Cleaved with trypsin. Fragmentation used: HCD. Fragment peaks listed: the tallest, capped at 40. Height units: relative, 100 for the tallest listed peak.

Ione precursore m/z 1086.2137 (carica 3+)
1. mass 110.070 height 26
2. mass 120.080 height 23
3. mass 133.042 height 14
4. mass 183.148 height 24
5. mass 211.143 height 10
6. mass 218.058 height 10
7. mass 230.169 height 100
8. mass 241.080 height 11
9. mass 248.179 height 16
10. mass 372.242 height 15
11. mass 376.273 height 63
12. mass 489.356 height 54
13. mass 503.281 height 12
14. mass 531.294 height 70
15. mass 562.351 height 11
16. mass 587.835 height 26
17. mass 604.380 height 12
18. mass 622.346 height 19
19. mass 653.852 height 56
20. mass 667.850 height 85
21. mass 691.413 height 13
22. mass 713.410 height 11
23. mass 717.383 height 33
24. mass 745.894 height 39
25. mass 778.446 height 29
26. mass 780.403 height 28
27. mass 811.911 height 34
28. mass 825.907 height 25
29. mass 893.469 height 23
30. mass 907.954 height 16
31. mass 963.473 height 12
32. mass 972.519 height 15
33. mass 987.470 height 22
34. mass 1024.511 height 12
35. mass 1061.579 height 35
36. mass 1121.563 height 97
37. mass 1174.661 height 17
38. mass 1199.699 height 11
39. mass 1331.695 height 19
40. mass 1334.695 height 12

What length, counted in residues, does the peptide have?
Residues: 22.

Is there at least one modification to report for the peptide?
Yes; a TMT 6/10/11-plex tag on the N-terminus, a TMT 6/10/11-plex tag on K1, carbamidomethylation on C7, carbamidomethylation on C10 and a TMT 6/10/11-plex tag on K22.

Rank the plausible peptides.
(tmt)-K(tmt)TEEDLC(cam)VGC(cam)FQPIPMDSSDLK(tmt)
Probability: 99%

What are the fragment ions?
120.080 imm. F | 133.042 imm. C(cam) | 183.148 int(PI-CO) | 211.143 int(PI) | 218.058 int(GC(cam)) | 230.169 tag ion | 376.273 y1 | 489.356 y2 | 531.294 b5^2 | 587.835 b6^2 | 604.380 y3 | 667.850 b7^2 | 691.413 y4 | 717.383 b8^2 | 745.894 b9^2 | 778.446 y5 | 825.907 b10^2 | 893.469 y6 | 963.473 b12^2 | 1024.511 y7 | 1061.579 b5 | 1121.563 y8 | 1174.661 b6 | 1331.695 y10 | 1334.695 b7

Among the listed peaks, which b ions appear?
b5, b6, b7, b8, b9, b10 and b12.

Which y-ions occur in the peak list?
y1, y2, y3, y4, y5, y6, y7, y8 and y10.

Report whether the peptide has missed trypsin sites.
The number of missed sites is 1: after K1.